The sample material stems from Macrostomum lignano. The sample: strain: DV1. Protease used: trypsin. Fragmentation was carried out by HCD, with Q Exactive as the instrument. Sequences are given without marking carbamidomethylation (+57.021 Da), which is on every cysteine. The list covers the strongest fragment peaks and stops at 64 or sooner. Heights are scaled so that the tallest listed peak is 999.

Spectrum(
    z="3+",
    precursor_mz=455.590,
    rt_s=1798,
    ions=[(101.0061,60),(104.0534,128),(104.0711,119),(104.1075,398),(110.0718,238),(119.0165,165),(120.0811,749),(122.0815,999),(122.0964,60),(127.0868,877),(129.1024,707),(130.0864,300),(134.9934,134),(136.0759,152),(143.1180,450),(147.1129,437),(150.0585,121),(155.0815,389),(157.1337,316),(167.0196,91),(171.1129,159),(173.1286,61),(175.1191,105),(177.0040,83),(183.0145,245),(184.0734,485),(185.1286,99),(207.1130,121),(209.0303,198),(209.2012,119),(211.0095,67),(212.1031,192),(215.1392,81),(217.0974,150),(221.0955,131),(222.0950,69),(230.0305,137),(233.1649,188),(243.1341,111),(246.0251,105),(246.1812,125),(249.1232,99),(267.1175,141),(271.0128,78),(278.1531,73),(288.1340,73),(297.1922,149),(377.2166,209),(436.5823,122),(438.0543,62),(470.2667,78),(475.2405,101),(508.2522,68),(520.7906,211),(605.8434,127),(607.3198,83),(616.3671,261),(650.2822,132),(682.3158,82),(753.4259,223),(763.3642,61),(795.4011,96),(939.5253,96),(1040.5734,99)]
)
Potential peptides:
- GPGITSVHEQLVK: very strong
Calculated mass: 1363.7460 Da
Explained intensity: 38%
Bond coverage: 9 of 12
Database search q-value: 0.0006
Precursor neutral mass: 1363.748 Da
Order not shown by the fragments: S6-V7, E9-L11
Fragment matches: 110.07 = immonium H | 127.09 = a2 | 129.10 = y1-H2O | 130.09 = y1-NH3 | 147.11 = y1 | 155.08 = b2 | 212.10 = b3 | 246.18 = y2 | 377.22 = y6 2+ | 436.58 = y12 3+ | 470.27 = y8 2+ | 508.25 = int. HEQL | 520.79 = y9 2+ | 605.84 = y11 2+ | 616.37 = y5 | 753.43 = y6 | 939.53 = y8 | 1040.57 = y9